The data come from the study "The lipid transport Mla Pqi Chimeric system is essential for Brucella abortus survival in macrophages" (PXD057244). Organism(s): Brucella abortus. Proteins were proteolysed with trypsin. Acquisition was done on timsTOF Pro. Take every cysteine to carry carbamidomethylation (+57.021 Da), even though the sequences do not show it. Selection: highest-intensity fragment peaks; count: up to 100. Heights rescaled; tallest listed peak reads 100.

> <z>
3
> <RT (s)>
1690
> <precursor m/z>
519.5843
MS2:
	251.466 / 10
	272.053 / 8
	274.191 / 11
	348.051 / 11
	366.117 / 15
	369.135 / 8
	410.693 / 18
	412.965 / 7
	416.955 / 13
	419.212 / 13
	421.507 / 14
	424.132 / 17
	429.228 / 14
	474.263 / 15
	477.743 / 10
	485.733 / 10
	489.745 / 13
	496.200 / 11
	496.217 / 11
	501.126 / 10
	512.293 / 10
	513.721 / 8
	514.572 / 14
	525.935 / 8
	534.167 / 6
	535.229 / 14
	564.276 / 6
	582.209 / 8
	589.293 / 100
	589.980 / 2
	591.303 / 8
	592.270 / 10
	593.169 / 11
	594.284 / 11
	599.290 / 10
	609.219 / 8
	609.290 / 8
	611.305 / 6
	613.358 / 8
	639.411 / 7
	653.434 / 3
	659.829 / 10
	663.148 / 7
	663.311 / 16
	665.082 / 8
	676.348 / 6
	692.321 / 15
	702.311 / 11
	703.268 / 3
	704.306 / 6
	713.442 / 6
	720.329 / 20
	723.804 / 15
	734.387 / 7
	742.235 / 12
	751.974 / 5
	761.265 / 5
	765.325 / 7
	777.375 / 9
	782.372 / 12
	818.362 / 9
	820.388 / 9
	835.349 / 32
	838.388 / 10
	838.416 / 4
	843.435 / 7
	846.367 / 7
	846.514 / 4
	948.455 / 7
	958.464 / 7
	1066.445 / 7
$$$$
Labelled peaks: 474.263 [y4]; 589.293 [y5]; 720.329 [y6]; 835.349 [y7]; 948.455 [y8]; 496.217 [b4]; 609.290 [b5]; 419.212 [b7^2]; 702.311 [y6-H2O]; 592.270 [b5-NH3]; 820.388 [b7-NH3]; 410.693 [b7-NH3^2]; 1066.445 [b9-NH3]
Best match: KDDHLLDMDEVAR [very high]
PTMs: none
Theoretical neutral mass: 1555.7301 Da
Precursor mass error: +0.7 ppm
Intensity explained: 33%
From protein: Serine hydroxymethyltransferase (glyA, Q57DY5)
Protein positions: 161-173
Protein's organism: Brucella abortus